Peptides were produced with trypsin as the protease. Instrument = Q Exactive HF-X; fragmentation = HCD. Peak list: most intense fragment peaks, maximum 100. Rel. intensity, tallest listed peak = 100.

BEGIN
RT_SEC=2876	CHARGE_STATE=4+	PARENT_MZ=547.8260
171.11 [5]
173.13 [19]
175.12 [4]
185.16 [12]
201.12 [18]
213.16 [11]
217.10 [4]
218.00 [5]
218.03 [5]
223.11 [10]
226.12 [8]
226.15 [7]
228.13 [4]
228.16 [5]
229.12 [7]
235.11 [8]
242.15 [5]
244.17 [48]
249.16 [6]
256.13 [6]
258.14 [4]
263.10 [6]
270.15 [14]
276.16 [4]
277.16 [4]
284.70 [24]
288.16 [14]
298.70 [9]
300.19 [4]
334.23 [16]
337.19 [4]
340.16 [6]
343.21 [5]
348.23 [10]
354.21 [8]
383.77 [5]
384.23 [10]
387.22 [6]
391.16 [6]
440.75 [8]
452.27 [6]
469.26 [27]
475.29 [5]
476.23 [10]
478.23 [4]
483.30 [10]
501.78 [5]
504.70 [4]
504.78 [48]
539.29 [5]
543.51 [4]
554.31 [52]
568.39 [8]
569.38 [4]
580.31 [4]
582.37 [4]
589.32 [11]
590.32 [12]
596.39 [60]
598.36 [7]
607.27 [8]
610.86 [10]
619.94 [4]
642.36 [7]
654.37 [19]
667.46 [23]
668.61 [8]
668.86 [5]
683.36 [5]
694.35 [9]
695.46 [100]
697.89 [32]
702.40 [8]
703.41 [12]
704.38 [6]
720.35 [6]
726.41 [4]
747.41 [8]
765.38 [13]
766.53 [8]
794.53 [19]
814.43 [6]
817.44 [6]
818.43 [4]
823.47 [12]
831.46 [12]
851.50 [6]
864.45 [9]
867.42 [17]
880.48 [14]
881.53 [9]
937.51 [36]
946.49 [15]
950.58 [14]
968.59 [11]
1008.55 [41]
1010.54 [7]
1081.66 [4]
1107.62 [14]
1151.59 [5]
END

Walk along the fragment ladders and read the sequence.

Precursor m/z 547.8260, charge 4+, neutral mass 2187.275 Da.

The y series goes from the C-terminus, and its starting value is water plus a proton (19.018):
y2 244.17: +225.15 = a gap that could be K + P
y? 598.36: +354.19 = a gap, left open
y? 726.41: +128.05 = Q
y? 823.47: +97.06 = P
y? 880.48: +57.01 = G
y? 937.51: +57.03 = G
y? 1008.55: +71.04 = A
y? 1107.62: +99.07 = V
Mass difference, last y ion to MH+: 1080.66 = a gap, left open

Start at 1.007 (a proton) and follow the b series from the N-terminus:
b2 228.13: +227.12 = a gap that could be A + R, or L/I + N, or Q + V
b3 384.23: +156.10 = R
b4 483.30: +99.07 = V
b5 596.39: +113.09 = L/I
b6 695.46: +99.07 = V
b7 794.53: +99.07 = V
b9 968.59: +174.06 = a gap that could be A + C, or S + S
b10 1081.66: +113.07 = L/I

Result: (227.12 Da)RVLVV(174.06 Da)LVAGGPQ(354.19 Da)(225.15 Da), incomplete where a mass is shown. Mass does not tell L from I, so L stands for either.

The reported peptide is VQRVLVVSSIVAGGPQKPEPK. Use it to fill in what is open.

Gap 227.12 -> VQ (227.127)
Gap 174.06 -> SS (174.064)
Gap 354.19 -> KPE (354.190)
Gap 225.15 -> PK (225.148)
Calculated mass 2187.274 Da; observed 2187.275 Da.

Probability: 99%
Interpreted peaks: VA internal 171.11, SI-CO internal 173.13, VL-CO internal 185.16, SI internal 201.12, VL internal 213.16, PQ internal 226.12, y2-H2O 226.15, b2 228.13, b4++ 242.15, y2 244.17, SSI-H2O internal 270.15, SSI internal 288.16, b5++ 298.70, SIV internal 300.19, GGPQ internal 340.16, b6++ 348.23, PQK internal 354.21, b3 384.23, VSSI internal 387.22, y8++ 440.75, y9++ 469.26, b4 483.30, y10++ 504.78, y11++ 554.31, a5 568.39, PQKPE internal 580.31, b5 596.39, y5 598.36, y12++ 610.86, y13++ 654.37, a6 667.46, b6 695.46, y14++ 697.89, y6 726.41, a7 766.53, b7 794.53, y7 823.47, b17-NH3++ 851.50, y8 880.48, y9 937.51, b9-H2O 950.58, b9 968.59, y10 1008.55, b10 1081.66, y11 1107.62
Likely co-fragmented peptide: FDQLLAEEK, 2+, precursor 546.78. Ions: b2 263.10, y2 276.16, b3 391.16, y4 476.23, y5 589.32, y6 702.40